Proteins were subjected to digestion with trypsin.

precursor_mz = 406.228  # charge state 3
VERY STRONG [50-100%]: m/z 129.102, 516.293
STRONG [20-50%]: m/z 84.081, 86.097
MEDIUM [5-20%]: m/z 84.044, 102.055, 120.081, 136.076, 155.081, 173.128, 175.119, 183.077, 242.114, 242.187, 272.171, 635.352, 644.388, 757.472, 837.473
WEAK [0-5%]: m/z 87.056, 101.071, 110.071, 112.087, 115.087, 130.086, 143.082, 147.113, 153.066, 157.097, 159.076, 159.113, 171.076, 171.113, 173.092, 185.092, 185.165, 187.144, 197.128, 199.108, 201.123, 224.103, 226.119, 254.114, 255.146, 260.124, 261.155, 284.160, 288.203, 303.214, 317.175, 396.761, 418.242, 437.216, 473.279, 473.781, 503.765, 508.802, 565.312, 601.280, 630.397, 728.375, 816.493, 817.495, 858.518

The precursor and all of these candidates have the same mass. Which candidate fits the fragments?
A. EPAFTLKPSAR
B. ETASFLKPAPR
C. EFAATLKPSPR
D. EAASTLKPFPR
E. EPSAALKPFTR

Selected: D, EAASTLKPFPR.

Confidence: almost certain
Annotation: 84.044 is imm E-H2O | 84.081 is imm K-NH3 | 86.097 is imm L/I | 102.055 is a1 | 112.087 is imm R-NH3 | 115.087 is int AA-CO | 120.081 is imm F | 143.082 is int AA | 159.076 is int AS | 173.092 is a2 | 175.119 is y1 | 183.077 is b2-H2O | 242.114 is int AST-H2O | 242.187 is int LK | 254.114 is b3-H2O | 255.146 is y2-NH3 | 260.124 is int AST | 272.171 is y2 | 473.279 is y8++ | 508.802 is y9++ | 516.293 is y4 | 644.388 is y5 | 757.472 is y6 | 858.518 is y7